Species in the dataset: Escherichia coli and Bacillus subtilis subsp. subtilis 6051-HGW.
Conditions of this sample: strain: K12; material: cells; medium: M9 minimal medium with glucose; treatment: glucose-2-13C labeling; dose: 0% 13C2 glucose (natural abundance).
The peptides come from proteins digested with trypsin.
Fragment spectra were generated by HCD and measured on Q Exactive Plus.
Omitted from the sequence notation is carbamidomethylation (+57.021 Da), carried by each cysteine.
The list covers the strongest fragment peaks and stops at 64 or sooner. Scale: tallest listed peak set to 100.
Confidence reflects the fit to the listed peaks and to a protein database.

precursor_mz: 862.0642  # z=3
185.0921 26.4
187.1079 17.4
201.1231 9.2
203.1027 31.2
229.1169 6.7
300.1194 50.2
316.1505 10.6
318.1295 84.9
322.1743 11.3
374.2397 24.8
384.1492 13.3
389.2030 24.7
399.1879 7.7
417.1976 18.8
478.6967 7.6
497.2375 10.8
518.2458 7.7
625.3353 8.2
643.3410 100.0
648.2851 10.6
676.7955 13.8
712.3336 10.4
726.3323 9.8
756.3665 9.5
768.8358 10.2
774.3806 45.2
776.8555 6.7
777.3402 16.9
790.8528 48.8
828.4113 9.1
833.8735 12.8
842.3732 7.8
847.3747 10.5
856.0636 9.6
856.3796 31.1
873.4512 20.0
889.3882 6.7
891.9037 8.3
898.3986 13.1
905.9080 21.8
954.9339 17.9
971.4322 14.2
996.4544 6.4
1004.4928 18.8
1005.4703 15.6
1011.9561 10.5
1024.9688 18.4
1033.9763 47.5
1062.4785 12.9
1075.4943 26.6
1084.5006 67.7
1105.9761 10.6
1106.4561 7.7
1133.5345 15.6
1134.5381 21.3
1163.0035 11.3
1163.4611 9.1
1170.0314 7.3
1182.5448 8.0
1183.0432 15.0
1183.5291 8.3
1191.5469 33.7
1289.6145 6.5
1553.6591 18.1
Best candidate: unassigned
Neutral mass: 2583.171 Da